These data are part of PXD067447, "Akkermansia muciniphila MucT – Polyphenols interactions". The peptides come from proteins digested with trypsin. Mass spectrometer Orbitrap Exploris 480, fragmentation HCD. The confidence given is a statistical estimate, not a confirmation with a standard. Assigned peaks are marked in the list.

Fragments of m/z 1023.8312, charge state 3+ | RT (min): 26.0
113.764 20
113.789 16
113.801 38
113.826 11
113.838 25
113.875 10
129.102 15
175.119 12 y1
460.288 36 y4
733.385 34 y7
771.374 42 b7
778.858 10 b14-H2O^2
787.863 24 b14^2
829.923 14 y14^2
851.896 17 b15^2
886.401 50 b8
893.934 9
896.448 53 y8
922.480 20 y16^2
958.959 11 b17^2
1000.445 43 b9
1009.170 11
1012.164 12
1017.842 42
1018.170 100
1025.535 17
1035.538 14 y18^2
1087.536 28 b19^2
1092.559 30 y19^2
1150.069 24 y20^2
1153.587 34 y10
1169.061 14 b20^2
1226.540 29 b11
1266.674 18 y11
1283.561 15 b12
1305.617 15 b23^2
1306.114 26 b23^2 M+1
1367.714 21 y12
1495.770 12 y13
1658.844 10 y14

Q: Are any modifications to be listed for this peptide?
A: None to report.

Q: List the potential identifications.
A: GNQRVTDDNPEGKYQTLEKYGTDLTAR
Match confidence: confident